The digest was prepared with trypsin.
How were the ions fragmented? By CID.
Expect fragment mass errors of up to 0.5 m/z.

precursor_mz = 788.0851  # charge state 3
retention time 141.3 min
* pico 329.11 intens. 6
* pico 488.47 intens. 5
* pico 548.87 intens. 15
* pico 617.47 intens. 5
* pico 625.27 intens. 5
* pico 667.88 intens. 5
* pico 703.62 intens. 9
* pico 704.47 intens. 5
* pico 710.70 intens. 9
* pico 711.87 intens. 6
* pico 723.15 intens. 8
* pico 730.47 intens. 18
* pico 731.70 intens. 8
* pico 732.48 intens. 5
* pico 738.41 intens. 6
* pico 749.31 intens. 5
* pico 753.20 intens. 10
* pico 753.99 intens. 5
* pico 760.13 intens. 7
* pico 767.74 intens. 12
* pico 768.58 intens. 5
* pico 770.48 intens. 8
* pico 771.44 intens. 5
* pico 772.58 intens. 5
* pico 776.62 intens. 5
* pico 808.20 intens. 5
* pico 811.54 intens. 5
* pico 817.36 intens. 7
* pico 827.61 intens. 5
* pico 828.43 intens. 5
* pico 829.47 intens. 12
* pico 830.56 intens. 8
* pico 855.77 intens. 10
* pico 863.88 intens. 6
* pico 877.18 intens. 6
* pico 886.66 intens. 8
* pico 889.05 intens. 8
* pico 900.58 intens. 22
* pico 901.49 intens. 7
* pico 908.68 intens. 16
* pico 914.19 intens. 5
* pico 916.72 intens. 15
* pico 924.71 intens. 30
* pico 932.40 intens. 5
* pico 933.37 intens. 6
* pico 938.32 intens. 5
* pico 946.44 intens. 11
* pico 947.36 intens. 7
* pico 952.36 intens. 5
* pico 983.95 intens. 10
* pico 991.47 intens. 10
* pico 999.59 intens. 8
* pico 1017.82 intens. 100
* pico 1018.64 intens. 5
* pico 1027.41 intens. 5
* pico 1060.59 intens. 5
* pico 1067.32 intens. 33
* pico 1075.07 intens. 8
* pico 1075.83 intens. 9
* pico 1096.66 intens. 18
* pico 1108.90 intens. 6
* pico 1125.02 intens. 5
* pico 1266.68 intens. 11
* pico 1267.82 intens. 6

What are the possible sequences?
NDVWANQYKFPVAVIEEVLK
Assignment confidence: near certain

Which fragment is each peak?
488.47  y4
617.47  y5
730.47  y6
829.47  y7
900.58  y8
999.59  y9
1096.66  y10
548.87  y10^2
889.05  y15^2
924.71  y16^2
1017.82  y17^2
1067.32  y18^2
329.11  b3
991.47  b8
1266.68  b10
811.54  y7-18
723.15  b12-18^2
767.74  b13^2 or y13^2
830.56  y7 isotope
901.49  y8 isotope
1267.82  b10 isotope